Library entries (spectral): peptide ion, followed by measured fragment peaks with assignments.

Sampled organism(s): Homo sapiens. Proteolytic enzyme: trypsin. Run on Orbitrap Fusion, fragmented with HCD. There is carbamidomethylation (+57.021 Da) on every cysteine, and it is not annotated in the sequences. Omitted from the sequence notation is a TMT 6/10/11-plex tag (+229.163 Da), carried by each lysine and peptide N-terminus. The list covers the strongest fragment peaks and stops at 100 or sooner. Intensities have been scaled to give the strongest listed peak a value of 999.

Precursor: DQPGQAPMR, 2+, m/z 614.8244
101.071 10 Q immonium
110.071 47
112.086 13 R-17 immonium
132.308 26
132.314 14
132.419 17
158.092 16 y1-17
173.453 30
173.462 54
175.119 132 y1
201.105 19
229.100 23
230.170 136 cleaved tag
246.127 18
248.181 83
273.212 29
283.140 22 int. QPG
289.132 24 y2-17
314.169 23
322.681 18
329.238 19
345.196 231 b1
354.177 15 int. PGQA
357.066 13
359.065 13
362.223 20
376.275 59
378.197 17
386.185 162 y3-17
403.211 53 y3
413.716 17
414.226 14
428.307 28
445.260 74 a2
457.222 24 y4-17
473.255 184 b2
474.252 45 y4
491.302 19
513.335 87
541.392 42
592.675 32
593.009 39
593.342 17
593.809 18
595.893 31
605.815 36 precursor-18(2+)
606.307 83 precursor-17(2+)
619.362 32
627.328 46 b4
644.358 12
650.394 84
650.455 11
659.329 28 y6
678.449 58
727.392 34 a5
739.356 26 y7-17
755.387 152 b5
756.383 276 y7
763.479 30
787.516 14
798.430 33 a6
809.400 19 b6-17
811.452 11
815.512 46
825.421 13
826.424 218 b6
833.524 13
862.544 27
866.429 29
867.417 60 y8-17
884.440 283 y8
900.505 13
901.566 40
918.488 12
923.480 11 b7
924.501 11
999.466 70
1026.525 27 a8
1032.651 13
1036.662 14
1053.481 26
1054.511 53 b8
1056.489 14
1070.501 181
1070.609 23
1071.502 317
1071.608 29
1073.619 19
1074.508 149
1074.621 28
1172.765 18
1189.776 60
1190.776 999
Conf.: 90%

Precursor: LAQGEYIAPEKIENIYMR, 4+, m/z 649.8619
102.055 35 E immonium
136.076 348 Y immonium
173.457 37
175.119 41 y1
187.071 33 int. GE
227.103 13 int. PE
230.170 50 cleaved tag
249.160 35 int. YI-28
271.678 18
277.154 20 int. YI
292.683 38
298.103 12
300.189 14
328.201 11
335.228 12
343.254 30 b1
349.226 11
364.711 34
376.275 14
413.747 12
414.291 70 b2
431.318 19
446.243 22
469.222 22 y3
470.769 17
507.948 62 y10(3+)
527.310 12
531.627 11 y11(3+)
542.350 95 b3
582.299 11
582.352 11
584.359 25 int. PEK
599.372 119 b4
696.350 71 y5
697.437 12
700.420 56 a5
712.893 52 y9(2+)
727.413 30
728.414 627 b5
752.416 12 y10-18(2+)
752.909 24 y10-17(2+)
760.918 42
761.419 999 y10(2+)
788.427 13 y11-17(2+)
796.433 13
796.937 474 y11(2+)
825.393 49 y6
826.489 15 int. PEKIE
853.480 141 y12(2+)
857.568 15
863.483 58 a6
873.468 12 b6-18
874.457 11 b6-17
890.476 20
891.478 503 b6
935.012 80 y13(2+)
938.476 29 y7
940.537 11 int. PEKIEN
1004.562 54 b7
1053.617 11
1075.600 31 b8
1363.701 14
1364.706 27
1366.711 30
1367.714 34
1435.739 14
1437.747 18
Conf.: 99%

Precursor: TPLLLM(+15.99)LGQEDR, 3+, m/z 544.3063
110.071 148
120.081 182
136.076 227
159.091 41
173.092 45
173.128 67
173.454 159
173.463 154
175.119 169 y1
180.102 70
182.092 39
183.112 51
197.128 37
200.139 65
201.123 55
228.134 379
230.170 214 cleaved tag
244.128 42
245.185 86
246.156 69
248.181 117
258.090 54
261.126 79
290.146 86 y2
327.724 60
329.191 63
331.218 145 b1
346.176 37
364.712 142
371.195 54
373.725 329
376.275 648
384.266 45
419.189 41 y3
432.699 39 y7(2+)
453.232 72
456.338 41
457.784 50
468.328 35
473.329 59
479.791 44
489.360 253
490.319 57
507.275 70
513.360 62 a3
522.839 37
522.974 140 precursor-64(3+)
523.345 564 b3-18
526.319 66
529.321 67
541.355 606 b3
542.313 39
547.248 98 y4
560.288 407
594.381 573
598.859 39
604.270 657 y5
604.325 122
614.377 163
618.381 48
626.446 75 a4
649.392 129
652.322 36
653.440 49
654.439 999 b4
657.376 112
673.915 38
687.916 81
695.356 51
707.360 102
707.460 78
713.441 142
717.353 519 y6
723.351 510
728.414 440
741.383 76
743.423 47
744.450 40
746.444 727
767.523 388 b5
770.534 42
789.380 41
794.498 128
800.390 268 y7-64
808.444 43
826.523 51
827.479 390
836.435 124
842.483 47
850.559 36 b6-64
864.391 225 y7
867.405 45
897.564 47
905.457 384
913.470 112 y8-64
914.566 103 b6
923.467 215
927.458 39
940.568 38
977.472 48 y8
Conf.: 99%

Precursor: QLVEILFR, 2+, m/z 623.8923
102.055 36 E immonium
110.071 68
120.081 195 F immonium
136.076 41
158.092 48 y1-17
173.453 194
173.462 371
175.119 380 y1
179.118 655
190.123 151
205.133 267
229.093 64
230.170 335 cleaved tag
231.149 236
239.095 40
248.181 100
257.164 201
283.180 999
290.185 165
305.161 80 y2-17
315.260 37
316.202 189
328.162 47
330.233 47 a1
342.217 154
343.254 92
358.229 129 b1
368.233 874
376.275 205
401.254 34
418.244 33 y3-17
442.321 108
453.286 158
471.313 102 b2
472.298 34
490.930 40
504.762 36
507.316 69
513.776 36
514.278 38
546.301 34
548.356 141 y4
554.346 31
570.380 65 b3
573.312 39
594.891 48
598.806 266
599.307 623
602.371 66
604.324 46
608.341 69
610.372 31
615.384 44
615.877 39
617.677 32
667.864 52
670.436 247
671.499 40
676.800 35
677.399 40 y5
688.372 52
699.423 275 b4
713.361 36
718.922 38
753.961 33
755.365 31
756.370 33
762.897 50
773.428 127
776.465 64 y6
779.402 40
798.378 48
799.376 61
812.506 210 b5
819.443 34
819.946 40
832.964 39
833.469 68
835.446 33
841.494 61
842.500 74
846.954 38
847.459 73
847.971 37
849.502 43
854.958 150
855.458 368
869.407 70
871.540 31 y7-18
886.506 59
889.548 157 y7
925.594 174 b6
953.464 34
1004.552 34
1017.607 107
1072.646 46
1088.644 171
1089.648 422
1155.188 34
1175.619 54
Conf.: 99%

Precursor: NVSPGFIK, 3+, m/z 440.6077
103.054 10
110.071 12
120.081 575 F immonium
155.081 107 int. PG
173.149 13
173.459 75
208.147 20
230.170 151 cleaved tag
233.165 53
242.658 21
245.183 18 y2(2+)
248.181 20
256.655 74
265.661 30
274.155 41
291.184 15
302.150 50 int. PGF
305.182 11
316.218 24 a1
331.254 21
342.698 13
343.209 13
344.213 262 b1
359.249 19 y1-17
375.272 46
376.276 999 y1
386.260 13
387.239 11 y5-17(2+)
395.755 28 y5(2+)
415.286 145 a2
442.279 11
443.281 420 b2
471.314 11
486.325 27
488.359 22
489.360 559 y2
500.303 16
502.319 68 a3
512.303 152 b3-18
529.313 26
530.314 575 b3
565.366 16
599.371 18 a4
627.366 13 b4
636.429 145 y3
645.379 10
656.393 65 a5
683.383 26
684.388 640 b5
693.450 277 y4
790.504 103 y5
803.462 180 a6
831.457 171 b6
Conf.: 99%